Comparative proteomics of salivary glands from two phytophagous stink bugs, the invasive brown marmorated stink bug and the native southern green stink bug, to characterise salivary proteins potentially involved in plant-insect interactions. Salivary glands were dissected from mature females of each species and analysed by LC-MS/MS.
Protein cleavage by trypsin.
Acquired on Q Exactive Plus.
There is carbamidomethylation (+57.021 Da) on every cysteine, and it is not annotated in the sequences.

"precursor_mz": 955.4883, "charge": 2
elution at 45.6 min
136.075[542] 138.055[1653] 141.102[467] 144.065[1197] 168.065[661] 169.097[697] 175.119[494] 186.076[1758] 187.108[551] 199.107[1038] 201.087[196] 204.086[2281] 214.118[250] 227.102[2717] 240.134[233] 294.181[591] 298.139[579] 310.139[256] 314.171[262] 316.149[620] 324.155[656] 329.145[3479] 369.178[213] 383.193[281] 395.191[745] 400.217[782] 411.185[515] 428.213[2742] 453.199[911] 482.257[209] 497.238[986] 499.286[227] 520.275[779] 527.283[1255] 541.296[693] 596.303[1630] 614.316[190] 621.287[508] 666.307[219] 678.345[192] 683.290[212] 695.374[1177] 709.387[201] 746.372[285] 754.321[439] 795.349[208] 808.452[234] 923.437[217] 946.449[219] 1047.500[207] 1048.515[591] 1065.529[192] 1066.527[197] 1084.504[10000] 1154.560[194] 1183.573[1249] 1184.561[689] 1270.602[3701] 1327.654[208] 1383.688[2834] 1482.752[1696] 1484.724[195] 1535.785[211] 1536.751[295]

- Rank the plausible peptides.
  VNDVVISVPSYFTNAER (confidence 0.99)

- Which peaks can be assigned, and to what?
  immonium Y 136.075, SV-H2O internal 169.097, y1 175.119, SV internal 187.108, AE internal 201.087, b2 214.118, DVV internal 314.171, b3 329.145, a4 400.217, b4-NH3 411.185, b4 428.213, a5 499.286, b5 527.283, b7-H2O 709.387, b8-H2O 808.452, y9 1084.504, y10 1183.573, y11 1270.602, y12 1383.688, y13 1482.752, b14 1535.785

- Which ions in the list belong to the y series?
  y1, y9, y10, y11, y12 and y13.

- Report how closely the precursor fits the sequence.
  Compared with the calculated m/z (955.4863), the error amounts to +2.0 ppm.

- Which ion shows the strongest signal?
  Assignment for m/z 1084.504: y9, i.e. the last 9 residues (PSYFTNAER), charge 1+.